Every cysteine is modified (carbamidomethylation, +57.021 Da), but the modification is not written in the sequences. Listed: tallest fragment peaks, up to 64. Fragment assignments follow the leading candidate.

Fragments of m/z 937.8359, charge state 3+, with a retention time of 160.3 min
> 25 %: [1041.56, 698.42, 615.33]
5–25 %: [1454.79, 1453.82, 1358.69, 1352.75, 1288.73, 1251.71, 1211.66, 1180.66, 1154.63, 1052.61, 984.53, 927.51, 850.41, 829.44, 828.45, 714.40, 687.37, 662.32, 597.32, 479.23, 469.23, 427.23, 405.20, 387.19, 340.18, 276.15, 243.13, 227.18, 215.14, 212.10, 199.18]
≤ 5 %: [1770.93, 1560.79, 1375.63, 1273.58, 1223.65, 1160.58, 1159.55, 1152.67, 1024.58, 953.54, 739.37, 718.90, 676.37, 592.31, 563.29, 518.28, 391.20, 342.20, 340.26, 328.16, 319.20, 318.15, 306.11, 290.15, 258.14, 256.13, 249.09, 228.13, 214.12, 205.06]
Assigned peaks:
mz,ion
276.15,y2 +EK
405.20,y3 +E
518.28,y4 +L
615.33,y5 +P
714.40,y6 +V
828.45,y7 +N
927.51,y8 +V
984.53,y9 +G
1041.56,y10 +G
1154.63,y11 +I
1211.66,y12 +G
1358.69,y13 +M(ox)
1560.79,y15 +TT
243.13,b2 +IE
342.20,b3 +V
698.42,b6 +SLR
953.54,b9 +PGT
1052.61,b10 +V
1180.66,b11 +Q
1251.71,b12 +A
1352.75,b13 +T
1453.82,b14 +T
829.44,b16(2+) +M(ox)G
1770.93,b17 +I
258.14,y2-H2O
387.19,y3-H2O
597.32,y5-H2O
718.90,b14-NH3(2+)
215.14,a2
1152.67,a11
205.06,internal M(ox)G
214.12,internal VN
228.13,internal VQ
249.09,internal TM(ox)
256.13,internal PGT
306.11,internal TM(ox)G
318.15,internal M(ox)GI
328.16,internal GGVN
340.18,internal PLE
469.23,internal PLEE
Candidate peptides: {"IEVSLRPGTVQATTM(ox)GIGGVNVPLEEK": "very strong, 99%"}
Mods: oxidation on M15
Share of listed intensity explained: 79%
Protein's organism: Taeniopygia guttata
Order not shown by the fragments: I1-E2, S4-R6, P7-T9, E26-K27

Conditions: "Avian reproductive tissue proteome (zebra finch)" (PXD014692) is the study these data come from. Derived from Taeniopygia guttata. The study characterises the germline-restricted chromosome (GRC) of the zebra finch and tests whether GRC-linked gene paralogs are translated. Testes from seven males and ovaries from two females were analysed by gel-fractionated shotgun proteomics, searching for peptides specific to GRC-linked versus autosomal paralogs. Protease: trypsin. These are HCD spectra acquired on Q Exactive.